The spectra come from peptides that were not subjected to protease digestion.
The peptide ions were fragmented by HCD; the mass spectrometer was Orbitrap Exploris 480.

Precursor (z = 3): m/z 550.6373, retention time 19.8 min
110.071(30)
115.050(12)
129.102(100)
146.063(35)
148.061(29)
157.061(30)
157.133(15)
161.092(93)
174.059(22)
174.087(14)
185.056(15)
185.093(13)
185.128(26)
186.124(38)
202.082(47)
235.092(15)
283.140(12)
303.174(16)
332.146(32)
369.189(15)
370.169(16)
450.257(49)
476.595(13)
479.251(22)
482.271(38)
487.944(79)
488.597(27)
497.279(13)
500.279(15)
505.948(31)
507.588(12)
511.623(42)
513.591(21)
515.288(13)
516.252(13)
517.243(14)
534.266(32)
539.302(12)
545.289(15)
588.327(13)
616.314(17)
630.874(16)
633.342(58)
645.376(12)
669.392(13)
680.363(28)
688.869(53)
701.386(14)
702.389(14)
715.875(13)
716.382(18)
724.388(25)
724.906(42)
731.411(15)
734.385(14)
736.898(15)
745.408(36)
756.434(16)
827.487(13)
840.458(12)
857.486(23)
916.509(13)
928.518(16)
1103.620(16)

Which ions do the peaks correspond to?
161.09 y_2 | 701.39 y_7 | 916.51 y_9 | 724.91 y_14^2+ | 202.08 b_2 | 534.27 b_5 | 633.34 b_6 | 734.39 b_7 | 539.30 b_10^2+ | 688.87 b_13^2+ | 745.41 b_14^2+ | 450.26 y_9-NH3^2+ | 500.28 y_10-H2O^2+ | 185.06 b_2-NH3 | 369.19 b_4-H2O | 370.17 b_4-NH3 | 516.25 b_5-H2O | 517.24 b_5-NH3 | 616.31 b_6-NH3 | 716.38 b_7-H2O | 680.36 b_13-NH3^2+ | 736.90 b_14-NH3^2+ | 174.09 a_2

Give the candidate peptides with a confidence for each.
{"SNGKFVTSKKNGQLAA": 0.99}